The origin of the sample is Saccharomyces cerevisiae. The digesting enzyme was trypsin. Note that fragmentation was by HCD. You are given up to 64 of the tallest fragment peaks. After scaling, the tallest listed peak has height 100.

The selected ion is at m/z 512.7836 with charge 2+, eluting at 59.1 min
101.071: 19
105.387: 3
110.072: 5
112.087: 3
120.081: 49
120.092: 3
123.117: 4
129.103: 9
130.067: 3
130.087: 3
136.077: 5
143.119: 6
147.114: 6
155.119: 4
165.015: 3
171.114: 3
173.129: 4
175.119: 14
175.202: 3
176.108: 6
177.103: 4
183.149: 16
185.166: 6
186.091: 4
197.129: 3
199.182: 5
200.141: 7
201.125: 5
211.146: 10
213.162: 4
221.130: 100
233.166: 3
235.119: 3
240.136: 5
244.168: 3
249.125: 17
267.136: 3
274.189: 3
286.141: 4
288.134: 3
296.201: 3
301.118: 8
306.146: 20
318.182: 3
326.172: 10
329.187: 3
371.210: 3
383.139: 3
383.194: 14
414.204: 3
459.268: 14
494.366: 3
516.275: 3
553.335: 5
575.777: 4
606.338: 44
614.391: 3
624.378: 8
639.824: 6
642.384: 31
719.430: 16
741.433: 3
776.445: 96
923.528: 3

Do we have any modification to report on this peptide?
No modifications to list.

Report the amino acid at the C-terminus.
It is arginine (R).

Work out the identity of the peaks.
* 175.119 = y1 +R
* 274.189 = y2 +V
* 459.268 = y4 +AN
* 606.338 = y5 +F
* 719.430 = y6 +L
* 776.445 = y7 +G
* 923.528 = y8 +F
* 249.125 = b2 +TF
* 306.146 = b3 +G
* 371.210 = y3-NH3
* 288.134 = b3-H2O
* 221.130 = a2
* 143.119 = internal GL-CO
* 171.114 = internal GL
* 318.182 = internal FGL
* 112.087 = imm R-NH3
* 120.081 = imm F

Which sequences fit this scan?
TFGLFANVR
Reliability: 0.99

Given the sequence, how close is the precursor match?
We calculate m/z 512.7824, so the error is +2.4 ppm.

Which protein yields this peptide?
Isocitrate dehydrogenase [NAD] subunit 2, mitochondrial (IDH2, P28241), residues 121 to 129.

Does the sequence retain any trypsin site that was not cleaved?
Count: 0.